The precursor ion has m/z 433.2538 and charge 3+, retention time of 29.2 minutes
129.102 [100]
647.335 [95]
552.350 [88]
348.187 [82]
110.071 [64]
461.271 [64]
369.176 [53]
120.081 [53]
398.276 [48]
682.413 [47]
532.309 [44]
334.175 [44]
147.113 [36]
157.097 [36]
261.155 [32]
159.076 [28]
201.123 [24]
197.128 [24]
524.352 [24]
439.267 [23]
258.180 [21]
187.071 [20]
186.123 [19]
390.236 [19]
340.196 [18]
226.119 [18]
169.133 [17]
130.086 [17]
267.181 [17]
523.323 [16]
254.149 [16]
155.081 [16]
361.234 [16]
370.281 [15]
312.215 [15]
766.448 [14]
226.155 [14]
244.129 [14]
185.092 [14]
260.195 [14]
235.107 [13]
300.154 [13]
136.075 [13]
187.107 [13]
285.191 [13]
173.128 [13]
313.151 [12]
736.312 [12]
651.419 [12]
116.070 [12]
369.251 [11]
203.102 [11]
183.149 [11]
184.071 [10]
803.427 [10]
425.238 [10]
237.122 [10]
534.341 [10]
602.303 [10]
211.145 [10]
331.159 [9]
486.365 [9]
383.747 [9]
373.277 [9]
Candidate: GKVLPGVDALSNK
P(correct): 0.99
Lower-ranked matches: none found
Modifications: none
Error: -0.4 ppm
Share of listed intensity explained: 53%
Taxon: Diaphorina citri
Observed mass: 1296.740 Da
Stretches of unproven order: G1-K2
Interpreted peaks: y1-H2O = 129.102, y1-NH3 = 130.086, y1 = 147.113, b2 = 186.123, y2-NH3 = 244.129, int. PGV = 254.149, y2 = 261.155, b3-H2O = 267.181, b3 = 285.191, int. DAL = 300.154, y3-NH3 = 331.159, y3 = 348.187, int. PGVD = 369.176, a4 = 370.281, b4 = 398.276, y4 = 461.271, a6 = 524.352, y5 = 532.309, b6-H2O = 534.341, b6 = 552.350, y6 = 647.335, b7 = 651.419, b8 = 766.448, y8 = 803.427

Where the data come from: Material from Diaphorina citri was analysed. No digest: the peptides were measured without adding a protease. Spectrometer: Orbitrap Fusion Lumos.